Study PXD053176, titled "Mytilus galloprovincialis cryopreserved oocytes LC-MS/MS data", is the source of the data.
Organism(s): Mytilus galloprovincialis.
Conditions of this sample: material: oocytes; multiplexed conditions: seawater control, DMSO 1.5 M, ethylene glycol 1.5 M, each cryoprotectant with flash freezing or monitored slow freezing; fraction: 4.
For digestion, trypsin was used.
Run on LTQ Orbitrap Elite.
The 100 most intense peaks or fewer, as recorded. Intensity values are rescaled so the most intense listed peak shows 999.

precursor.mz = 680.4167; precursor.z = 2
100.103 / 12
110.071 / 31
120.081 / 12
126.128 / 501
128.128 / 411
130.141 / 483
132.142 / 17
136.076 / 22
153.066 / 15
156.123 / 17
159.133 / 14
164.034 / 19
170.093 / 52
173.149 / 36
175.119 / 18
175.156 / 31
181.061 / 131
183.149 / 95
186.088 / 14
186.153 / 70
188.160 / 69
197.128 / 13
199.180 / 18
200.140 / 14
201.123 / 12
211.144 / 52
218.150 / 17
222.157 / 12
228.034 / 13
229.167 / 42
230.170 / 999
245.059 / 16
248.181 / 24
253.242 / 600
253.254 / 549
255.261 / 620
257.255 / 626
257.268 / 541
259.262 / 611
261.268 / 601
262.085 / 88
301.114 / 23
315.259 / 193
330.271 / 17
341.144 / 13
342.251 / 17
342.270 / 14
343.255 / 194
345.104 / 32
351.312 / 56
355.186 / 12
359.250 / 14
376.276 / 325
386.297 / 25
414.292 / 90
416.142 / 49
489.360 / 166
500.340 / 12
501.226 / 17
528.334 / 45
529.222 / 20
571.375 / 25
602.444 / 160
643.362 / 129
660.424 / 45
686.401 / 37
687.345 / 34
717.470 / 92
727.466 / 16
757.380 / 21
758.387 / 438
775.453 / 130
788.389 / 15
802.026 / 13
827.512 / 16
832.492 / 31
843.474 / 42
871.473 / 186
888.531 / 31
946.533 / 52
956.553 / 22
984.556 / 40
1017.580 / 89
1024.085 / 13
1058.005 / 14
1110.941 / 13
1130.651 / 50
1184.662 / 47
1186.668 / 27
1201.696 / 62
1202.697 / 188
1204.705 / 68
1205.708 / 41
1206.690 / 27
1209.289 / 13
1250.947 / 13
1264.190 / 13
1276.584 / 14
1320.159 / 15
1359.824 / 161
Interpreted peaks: 376.276: y_1 +K(+229.16) | 489.360: y_2 +L | 602.444: y_3 +L | 717.470: y_4 +D | 832.492: y_5 +D | 946.533: y_6 +N | 1017.580: y_7 +A | 343.255: b_1 +(+229.16)-L | 414.292: b_2 +A | 528.334: b_3 +N | 643.362: b_4 +D | 758.387: b_5 +D | 871.473: b_6 +L | 984.556: b_7 +L | 359.250: y_1-NH3 | 315.259: a_1 | 386.297: a_2 | 500.340: a_3 | 843.474: a_6 | 1359.824: p | 301.114: int. AND | 345.104: int. NDD | 416.142: int. ANDD | 230.170: tag ion | 126.128: reporter ion | 128.128: reporter ion | 130.141: reporter ion
Proposed sequence: (+229.16)-LANDDLLK(+229.16)
Probability correct: 99%
Next best: none close
Chemical formula: C55[13C]8H108N12[15N]2O18; Calculated monoisotopic mass: 1358.8175 Da; Mass error: +1.0 ppm; Intensity explained: 44%; Bonds covered: 7 of 7; Protein match: Glutamate carboxypeptidase 2 (MGAL_10B071643, A0A8B6F005); Protein positions: 635-642; Observed mass: 1358.819 Da